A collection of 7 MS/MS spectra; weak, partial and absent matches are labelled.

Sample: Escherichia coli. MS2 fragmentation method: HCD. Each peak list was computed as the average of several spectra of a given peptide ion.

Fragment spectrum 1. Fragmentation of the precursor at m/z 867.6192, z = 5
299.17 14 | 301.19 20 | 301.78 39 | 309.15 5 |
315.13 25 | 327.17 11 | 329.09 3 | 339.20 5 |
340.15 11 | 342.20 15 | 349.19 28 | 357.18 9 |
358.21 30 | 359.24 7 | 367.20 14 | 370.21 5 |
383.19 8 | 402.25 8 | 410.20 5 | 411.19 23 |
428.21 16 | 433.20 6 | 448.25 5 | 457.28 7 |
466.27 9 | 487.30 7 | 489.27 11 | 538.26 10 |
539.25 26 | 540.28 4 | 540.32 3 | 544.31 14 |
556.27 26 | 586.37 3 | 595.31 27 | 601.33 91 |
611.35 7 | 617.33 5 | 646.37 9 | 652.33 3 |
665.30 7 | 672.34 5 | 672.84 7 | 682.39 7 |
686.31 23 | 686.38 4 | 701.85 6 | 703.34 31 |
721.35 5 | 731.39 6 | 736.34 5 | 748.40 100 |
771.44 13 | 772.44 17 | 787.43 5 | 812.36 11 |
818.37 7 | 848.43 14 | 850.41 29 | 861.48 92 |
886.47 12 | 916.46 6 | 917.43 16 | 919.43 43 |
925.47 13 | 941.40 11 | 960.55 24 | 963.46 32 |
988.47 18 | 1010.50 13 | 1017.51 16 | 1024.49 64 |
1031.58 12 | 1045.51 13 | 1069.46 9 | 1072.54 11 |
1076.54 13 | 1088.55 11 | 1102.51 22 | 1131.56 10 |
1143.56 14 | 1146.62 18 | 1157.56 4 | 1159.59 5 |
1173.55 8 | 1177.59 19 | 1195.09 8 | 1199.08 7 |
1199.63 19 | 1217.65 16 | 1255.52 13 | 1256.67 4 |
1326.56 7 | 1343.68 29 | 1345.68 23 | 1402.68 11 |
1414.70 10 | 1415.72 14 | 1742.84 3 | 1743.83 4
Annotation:
  301.19 y3
  315.13 QAD internal
  339.20 QPL internal
  357.18 ADAV internal
  358.21 y4
  367.20 PPAT internal
  457.28 y5
  466.27 PPATV internal
  540.28 b5
  544.31 y6
  595.31 PPATVE internal
  601.33 y7
  703.34 b6
  748.40 y8
  818.37 b7
  861.48 y9
  917.43 b8
  960.55 y10
  1031.58 y11
  1102.51 b11
  1143.56 y23(2+)
  1146.62 y12
  1157.56 b23(2+)
  1173.55 b12
  1199.08 b24-H2O(2+)
  1217.65 y13
Possible identities: {"ITTSHYDVGGAAIDN[+0.9840]HGQPLPPATVEGC[+57.0215]EQADAVLFGSVGGPK": 0.85}
Modifications: deamidation on N15 and carbamidomethylation on C28 | Formula: C188H289N51O65S | Source protein: 3-isopropylmalate dehydrogenase (leuB, P30125) | Taxon: Escherichia coli | Order not shown by the fragments: I1-H5, G9-A11, I13-L20, P21-A23, T24-Q30, G41-K43

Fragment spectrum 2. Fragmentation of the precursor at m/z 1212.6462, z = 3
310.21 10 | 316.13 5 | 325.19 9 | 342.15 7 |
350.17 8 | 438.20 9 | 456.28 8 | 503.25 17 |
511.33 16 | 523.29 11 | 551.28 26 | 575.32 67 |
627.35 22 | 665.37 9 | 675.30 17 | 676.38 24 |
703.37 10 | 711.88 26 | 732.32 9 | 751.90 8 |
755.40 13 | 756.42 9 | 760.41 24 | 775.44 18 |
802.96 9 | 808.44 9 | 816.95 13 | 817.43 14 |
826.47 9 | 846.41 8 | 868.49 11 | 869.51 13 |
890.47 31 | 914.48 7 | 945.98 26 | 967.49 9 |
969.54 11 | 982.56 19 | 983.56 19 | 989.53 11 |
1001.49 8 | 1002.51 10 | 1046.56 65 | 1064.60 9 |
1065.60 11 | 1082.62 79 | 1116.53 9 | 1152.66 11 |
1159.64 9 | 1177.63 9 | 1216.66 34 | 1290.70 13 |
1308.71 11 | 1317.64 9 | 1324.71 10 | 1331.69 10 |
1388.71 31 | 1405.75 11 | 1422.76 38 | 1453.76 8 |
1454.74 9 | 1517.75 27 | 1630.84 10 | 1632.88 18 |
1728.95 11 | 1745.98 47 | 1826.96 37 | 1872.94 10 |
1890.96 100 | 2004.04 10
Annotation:
  310.21 b3-H2O
  316.13 PAM[+15.9949] internal
  325.19 NPI internal
  438.20 PENP internal
  456.28 b4
  503.25 PYIE internal
  511.33 y5-CH4SO
  551.28 PENPI internal
  575.32 y5
  675.30 PYIEGD internal
  676.38 y6
  703.37 b13-NH3(2+)
  711.88 b13(2+)
  751.90 b14-NH3(2+)
  756.42 b7
  760.41 b14(2+)
  775.44 y7
  808.44 b15-NH3(2+)
  816.95 b15(2+)
  826.47 y8-CH4SO
  869.51 b8
  890.47 y8
  945.98 y18(2+)
  982.56 y10-CH4SO
  983.56 b9
  989.53 y9
  1002.51 y19(2+)
  1046.56 y10
  1064.60 b10-H2O
  1065.60 b10-NH3
  1082.62 b10
  1152.66 y12-CH4SO
  1159.64 y11
  1216.66 y12
  1290.70 b12-H2O
  1308.71 b12
  1324.71 y14-CH4SO
  1331.69 y13
  1388.71 y14
  1422.76 b13
  1453.76 y15-CH4SO
  1454.74 y15-CH4SO 13C
  1517.75 y15
  1630.84 y16
  1728.95 b16-NH3
  1745.98 b16
  1826.96 y18-CH4SO
  1872.94 y18-H2O
  1890.96 y18
  2004.04 y19
Possible identities: {"ITLQN[+0.9840]GKLNVPENPIIPYIEGDGIGVDVTPAM[+15.9949]LK": 0.95}
Modifications: deamidation on N5 and oxidation on M32 | Formula: C163H267N39O52S | Source protein: Isocitrate dehydrogenase [NADP] (icd, P08200) | Taxon: Escherichia coli | Order not shown by the fragments: I1-Q4, N5-K7, P11-E12, P17-Y18, P30-K34

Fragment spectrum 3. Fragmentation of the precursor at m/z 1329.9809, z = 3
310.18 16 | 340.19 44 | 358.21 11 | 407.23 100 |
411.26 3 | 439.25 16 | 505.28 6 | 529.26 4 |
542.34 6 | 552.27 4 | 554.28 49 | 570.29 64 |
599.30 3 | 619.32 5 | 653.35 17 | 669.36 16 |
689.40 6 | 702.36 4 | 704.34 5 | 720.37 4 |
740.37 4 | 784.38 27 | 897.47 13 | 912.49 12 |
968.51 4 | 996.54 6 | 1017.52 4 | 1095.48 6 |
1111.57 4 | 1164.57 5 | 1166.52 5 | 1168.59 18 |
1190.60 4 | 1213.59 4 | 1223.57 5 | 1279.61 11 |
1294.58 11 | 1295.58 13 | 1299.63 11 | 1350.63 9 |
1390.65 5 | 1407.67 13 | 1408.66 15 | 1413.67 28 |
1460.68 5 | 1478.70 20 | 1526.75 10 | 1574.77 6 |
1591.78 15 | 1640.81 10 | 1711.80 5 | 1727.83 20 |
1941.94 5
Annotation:
  310.18 y2
  340.19 PIE internal
  358.21 PIF internal
  407.23 y3
  439.25 PIEV internal
  505.28 PIFF internal
  542.34 b5
  554.28 PIEVD internal
  570.29 y4
  653.35 PIEVDV internal
  669.36 y5
  689.40 b6
  784.38 y6
  897.47 y7
  996.54 y8
  1111.57 y9
  1168.59 y10
  1190.60 y21(2+)
  1299.63 y11
  1413.67 y12
  1526.75 y13
  1640.81 y14
  1727.83 y15
  1941.94 y17
Possible identities: {"IAPIFFN[+0.9840]TM[+15.9949]EDAGALPIEVDVSNLNMGDVIDVYPYK": 0.98}
Modifications: deamidation on N7 and oxidation on M9 | Formula: C181H275N39O58S2 | Source protein: Aconitate hydratase B (acnB, P36683) | Taxon: Escherichia coli | Order not shown by the fragments: I1-F5, N7-L15, P16-V19, D20-V21, Y35-K36

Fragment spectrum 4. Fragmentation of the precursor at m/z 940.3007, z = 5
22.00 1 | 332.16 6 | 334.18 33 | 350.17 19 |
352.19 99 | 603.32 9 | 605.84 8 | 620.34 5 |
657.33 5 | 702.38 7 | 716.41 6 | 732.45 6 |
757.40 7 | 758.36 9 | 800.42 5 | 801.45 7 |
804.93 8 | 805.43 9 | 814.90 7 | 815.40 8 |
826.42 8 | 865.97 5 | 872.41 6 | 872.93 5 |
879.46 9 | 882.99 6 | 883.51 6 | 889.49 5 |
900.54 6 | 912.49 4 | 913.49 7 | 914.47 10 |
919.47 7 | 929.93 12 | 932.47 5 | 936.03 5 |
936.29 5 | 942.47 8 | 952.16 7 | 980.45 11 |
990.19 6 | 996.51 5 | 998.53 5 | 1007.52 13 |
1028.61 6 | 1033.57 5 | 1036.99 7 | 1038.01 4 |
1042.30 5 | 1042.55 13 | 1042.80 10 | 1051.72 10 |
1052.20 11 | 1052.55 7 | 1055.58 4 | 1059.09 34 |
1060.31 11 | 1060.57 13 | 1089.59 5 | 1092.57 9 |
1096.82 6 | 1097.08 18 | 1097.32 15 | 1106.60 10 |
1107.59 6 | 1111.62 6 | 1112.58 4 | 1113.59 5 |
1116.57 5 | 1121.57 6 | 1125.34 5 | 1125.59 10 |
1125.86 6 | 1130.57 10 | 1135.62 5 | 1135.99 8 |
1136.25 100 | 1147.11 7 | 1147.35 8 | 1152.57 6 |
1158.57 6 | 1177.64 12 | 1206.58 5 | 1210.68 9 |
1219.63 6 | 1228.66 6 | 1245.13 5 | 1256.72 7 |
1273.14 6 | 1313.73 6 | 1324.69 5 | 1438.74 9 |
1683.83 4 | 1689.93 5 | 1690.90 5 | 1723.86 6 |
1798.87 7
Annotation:
  603.32 y6-NH3
  620.34 y6
  657.33 y13(2+)
  757.40 y7
  758.36 y15(2+)
  814.90 y16(2+)
  815.40 y16(2+) 13C
  865.97 b18(2+)
  872.41 y17(2+)
  872.93 y17(2+) 13C
  913.49 b19-H2O(2+)
  914.47 y26(3+)
  929.93 y18(2+)
  942.47 y9
  952.16 y27(3+)
  980.45 y19(2+)
  1036.99 y20(2+)
  1055.58 y10
  1112.58 y11
  1113.59 y11 13C
  1256.72 b25(2+)
  1689.93 y32(2+)
Possible identities: {"ISIFAGQSGVGKSSLLNALLGLQKEILTN[+0.9840]DISDNSGLGQHTTTAAR": 0.90}
Modifications: deamidation on N29 | Formula: C202H338N58O70 | Source protein: Small ribosomal subunit biogenesis GTPase RsgA (rsgA, P39286) | Taxon: Escherichia coli | Order not shown by the fragments: I1-S14, L15-A18, G21-E25, S32-D33, N34-S35, G38-Q39, T41-R46

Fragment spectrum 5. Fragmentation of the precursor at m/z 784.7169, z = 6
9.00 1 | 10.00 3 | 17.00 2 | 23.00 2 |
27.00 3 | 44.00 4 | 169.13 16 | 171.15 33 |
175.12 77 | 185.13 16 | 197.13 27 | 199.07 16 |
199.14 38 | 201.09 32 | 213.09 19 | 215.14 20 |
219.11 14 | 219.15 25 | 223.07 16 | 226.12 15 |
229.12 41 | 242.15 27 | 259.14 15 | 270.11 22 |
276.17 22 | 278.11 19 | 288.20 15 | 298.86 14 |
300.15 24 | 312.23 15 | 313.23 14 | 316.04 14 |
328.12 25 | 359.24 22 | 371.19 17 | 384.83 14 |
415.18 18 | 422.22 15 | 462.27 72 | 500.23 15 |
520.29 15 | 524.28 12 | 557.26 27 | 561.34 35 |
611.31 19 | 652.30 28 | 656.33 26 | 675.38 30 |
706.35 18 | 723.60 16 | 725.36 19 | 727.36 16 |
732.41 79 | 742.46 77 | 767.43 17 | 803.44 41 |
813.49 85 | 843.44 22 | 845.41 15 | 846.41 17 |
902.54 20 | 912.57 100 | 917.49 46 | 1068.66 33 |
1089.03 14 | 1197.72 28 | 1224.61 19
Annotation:
  175.12 y1
  185.13 b2
  242.15 GAL internal
  259.14 y2-NH3
  276.17 y2
  328.12 PDD internal
  462.27 y4
  561.34 y5
  675.38 y6
  727.36 y14-NH3(2+)
  732.41 y7
  803.44 y8
  917.49 y9
  1224.61 y12
Possible identities: {"IAPDDGALTFAAESALPGSPTHISTDHQ[+0.9840]GQFVFVGSYNAGNVSVTR": 0.25, "IAPDDGALTFAAESALPGSPTHISTDHQGQ[+0.9840]FVFVGSYNAGNVSVTR": 0.25, "IAPDDGALTFAAESALPGSPTHISTDHQGQFVFVGSYN[+0.9840]AGNVSVTR": 0.10}
The fragments leave the site open.

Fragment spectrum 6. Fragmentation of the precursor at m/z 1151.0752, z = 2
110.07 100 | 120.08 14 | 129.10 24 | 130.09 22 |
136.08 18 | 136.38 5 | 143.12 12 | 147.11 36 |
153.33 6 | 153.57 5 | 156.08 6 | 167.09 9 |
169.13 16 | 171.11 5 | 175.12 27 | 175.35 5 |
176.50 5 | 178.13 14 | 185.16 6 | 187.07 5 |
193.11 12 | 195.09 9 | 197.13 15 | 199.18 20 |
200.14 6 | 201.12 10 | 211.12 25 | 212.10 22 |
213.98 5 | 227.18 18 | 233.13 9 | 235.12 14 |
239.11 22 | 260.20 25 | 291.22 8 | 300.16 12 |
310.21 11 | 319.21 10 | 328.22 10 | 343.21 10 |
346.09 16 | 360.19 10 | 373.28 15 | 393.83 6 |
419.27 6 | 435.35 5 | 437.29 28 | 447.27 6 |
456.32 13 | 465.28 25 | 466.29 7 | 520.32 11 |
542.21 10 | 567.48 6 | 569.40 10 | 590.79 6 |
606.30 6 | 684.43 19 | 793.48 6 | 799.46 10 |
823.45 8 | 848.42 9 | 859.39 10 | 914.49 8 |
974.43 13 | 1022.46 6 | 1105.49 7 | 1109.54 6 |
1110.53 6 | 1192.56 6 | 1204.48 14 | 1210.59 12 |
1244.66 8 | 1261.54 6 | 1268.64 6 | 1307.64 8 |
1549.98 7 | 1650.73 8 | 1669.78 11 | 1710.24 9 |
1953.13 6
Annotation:
  110.07 immonium H
  120.08 immonium F
  129.10 y1-H2O
  130.09 y1-NH3
  147.11 y1
  199.18 a2
  227.18 b2
  260.20 y2
  310.21 b3-H2O
  328.22 b3
  346.09 DN[+0.9840]D internal
  373.28 y3
  437.29 a4
  447.27 b4-H2O
  456.32 y4-CH4SO
  465.28 b4
  466.29 b4 13C
  520.32 y4
  569.40 y5-CH4SO
  684.43 y6-CH4SO
  799.46 y7-CH4SO
  823.45 b7
  914.49 y8-CH4SO
  1109.54 b10
  1110.53 b10 13C
  1210.59 b11
  1307.64 y11
  1650.73 b15-H2O
Possible identities: {"IITHPNFNGN[+0.9840]TLDN[+0.9840]DIM[+15.9949]LIK": 0.55, "IITHPNFN[+0.9840]GNTLDN[+0.9840]DIM[+15.9949]LIK": 0.40}
The fragments leave the site open.

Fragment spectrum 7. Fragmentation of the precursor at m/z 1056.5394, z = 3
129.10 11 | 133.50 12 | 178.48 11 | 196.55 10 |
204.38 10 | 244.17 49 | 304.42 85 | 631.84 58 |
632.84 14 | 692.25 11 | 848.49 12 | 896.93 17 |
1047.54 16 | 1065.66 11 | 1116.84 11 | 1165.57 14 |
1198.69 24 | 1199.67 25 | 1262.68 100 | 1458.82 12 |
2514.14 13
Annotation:
  129.10 y1-H2O
  244.17 y2
  631.84 y11(2+)
  848.49 y7
  896.93 b16(2+)
  1165.57 b10
  1198.69 y11-CH4SO
  1199.67 y11-CH4SO 13C
  1262.68 y11
Possible identities: {"IKNSVETM[+15.9949]M[+15.9949]VNLEGVDIPLGM[+15.9949]ISQYLPK": 0.60}